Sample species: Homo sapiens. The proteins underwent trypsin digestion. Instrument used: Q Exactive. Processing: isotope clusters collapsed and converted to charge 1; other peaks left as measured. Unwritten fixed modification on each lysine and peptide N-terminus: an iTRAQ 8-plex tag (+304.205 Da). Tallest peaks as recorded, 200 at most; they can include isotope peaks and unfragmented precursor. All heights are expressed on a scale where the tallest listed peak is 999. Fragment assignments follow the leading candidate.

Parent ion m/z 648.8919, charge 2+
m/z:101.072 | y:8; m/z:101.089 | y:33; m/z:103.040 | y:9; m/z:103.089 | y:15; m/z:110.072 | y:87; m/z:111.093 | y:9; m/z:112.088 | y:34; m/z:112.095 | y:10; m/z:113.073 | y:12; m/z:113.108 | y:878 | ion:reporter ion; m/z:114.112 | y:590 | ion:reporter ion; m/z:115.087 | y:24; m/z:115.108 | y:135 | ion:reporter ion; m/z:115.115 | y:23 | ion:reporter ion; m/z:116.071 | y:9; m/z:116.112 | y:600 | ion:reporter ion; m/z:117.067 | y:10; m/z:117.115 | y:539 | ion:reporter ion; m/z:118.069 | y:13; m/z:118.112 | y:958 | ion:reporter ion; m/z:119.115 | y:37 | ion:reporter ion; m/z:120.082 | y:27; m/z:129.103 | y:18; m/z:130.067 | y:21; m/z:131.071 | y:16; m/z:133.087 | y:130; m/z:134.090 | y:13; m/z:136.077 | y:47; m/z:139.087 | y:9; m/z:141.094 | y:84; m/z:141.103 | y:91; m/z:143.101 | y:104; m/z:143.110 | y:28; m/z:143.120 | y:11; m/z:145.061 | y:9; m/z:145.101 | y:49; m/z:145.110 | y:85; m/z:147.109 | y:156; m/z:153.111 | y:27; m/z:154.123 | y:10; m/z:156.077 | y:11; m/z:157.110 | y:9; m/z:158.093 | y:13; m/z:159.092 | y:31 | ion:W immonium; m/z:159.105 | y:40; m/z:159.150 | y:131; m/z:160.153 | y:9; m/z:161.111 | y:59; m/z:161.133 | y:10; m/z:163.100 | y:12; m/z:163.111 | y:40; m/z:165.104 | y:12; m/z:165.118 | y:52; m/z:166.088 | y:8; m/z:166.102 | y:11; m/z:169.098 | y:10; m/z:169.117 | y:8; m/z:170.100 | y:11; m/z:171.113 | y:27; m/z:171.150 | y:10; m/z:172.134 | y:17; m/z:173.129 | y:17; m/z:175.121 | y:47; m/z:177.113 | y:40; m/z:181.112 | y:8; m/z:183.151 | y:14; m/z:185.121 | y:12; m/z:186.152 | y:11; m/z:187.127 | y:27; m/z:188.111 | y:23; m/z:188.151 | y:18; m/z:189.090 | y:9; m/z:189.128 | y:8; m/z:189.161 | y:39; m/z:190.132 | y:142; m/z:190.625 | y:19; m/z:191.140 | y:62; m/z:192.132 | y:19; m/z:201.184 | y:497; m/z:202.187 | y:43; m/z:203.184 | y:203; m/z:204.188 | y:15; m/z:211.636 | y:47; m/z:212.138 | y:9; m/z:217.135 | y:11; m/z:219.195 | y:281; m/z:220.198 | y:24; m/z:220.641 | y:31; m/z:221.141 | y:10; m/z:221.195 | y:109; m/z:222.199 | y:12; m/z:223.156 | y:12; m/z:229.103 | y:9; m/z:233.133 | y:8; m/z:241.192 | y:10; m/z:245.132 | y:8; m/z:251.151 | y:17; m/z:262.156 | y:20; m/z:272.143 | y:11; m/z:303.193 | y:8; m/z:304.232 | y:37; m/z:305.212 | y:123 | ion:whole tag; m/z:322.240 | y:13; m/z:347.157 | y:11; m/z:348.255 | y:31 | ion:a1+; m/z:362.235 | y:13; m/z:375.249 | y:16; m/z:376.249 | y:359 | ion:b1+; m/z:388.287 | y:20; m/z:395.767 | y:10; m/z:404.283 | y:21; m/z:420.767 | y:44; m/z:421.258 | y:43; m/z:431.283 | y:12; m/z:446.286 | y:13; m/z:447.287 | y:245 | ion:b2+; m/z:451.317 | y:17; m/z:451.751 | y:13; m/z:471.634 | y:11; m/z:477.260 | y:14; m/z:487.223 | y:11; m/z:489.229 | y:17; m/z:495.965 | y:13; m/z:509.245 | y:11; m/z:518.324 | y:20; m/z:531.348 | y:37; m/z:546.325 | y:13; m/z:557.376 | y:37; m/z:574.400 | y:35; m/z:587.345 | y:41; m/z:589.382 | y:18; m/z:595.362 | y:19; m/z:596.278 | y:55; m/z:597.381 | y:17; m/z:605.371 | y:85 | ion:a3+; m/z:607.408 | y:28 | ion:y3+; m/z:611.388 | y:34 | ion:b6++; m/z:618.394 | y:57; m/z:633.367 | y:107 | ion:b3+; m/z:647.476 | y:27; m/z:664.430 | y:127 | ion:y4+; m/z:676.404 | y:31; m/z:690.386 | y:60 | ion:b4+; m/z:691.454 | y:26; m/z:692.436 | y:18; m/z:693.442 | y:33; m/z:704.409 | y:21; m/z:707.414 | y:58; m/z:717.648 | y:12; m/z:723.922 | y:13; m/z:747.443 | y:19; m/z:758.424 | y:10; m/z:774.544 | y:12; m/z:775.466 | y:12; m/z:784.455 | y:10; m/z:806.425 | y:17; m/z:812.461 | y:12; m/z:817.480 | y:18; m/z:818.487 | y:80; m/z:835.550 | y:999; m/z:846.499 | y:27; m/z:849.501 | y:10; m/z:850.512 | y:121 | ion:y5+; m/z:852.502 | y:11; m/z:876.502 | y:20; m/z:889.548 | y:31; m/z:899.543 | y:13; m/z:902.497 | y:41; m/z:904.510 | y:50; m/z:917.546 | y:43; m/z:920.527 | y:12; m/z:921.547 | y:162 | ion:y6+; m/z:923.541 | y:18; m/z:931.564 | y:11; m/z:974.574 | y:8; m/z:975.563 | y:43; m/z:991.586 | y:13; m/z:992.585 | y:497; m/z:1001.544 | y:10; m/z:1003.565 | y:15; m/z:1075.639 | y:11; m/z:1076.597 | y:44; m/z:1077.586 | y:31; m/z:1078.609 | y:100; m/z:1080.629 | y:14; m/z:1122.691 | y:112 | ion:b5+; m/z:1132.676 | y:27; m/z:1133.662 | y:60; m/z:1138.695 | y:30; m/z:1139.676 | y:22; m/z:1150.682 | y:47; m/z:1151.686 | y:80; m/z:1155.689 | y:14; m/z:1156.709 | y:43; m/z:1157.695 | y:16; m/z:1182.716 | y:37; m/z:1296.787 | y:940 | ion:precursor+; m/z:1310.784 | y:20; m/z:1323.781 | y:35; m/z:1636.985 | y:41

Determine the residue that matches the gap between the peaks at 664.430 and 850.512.
Measured gap 186.082 versus residue mass 186.079: a match to tryptophan (W).

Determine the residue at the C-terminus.
G (glycine).

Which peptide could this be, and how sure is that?
1. AAWGKVG: 0.99

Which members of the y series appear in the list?
y3, y4, y5 and y6.

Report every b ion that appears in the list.
b1, b2, b3, b4, b5 and b6.

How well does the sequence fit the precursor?
The calculated m/z equals 648.8978; accordingly, the error equals -9.2 ppm.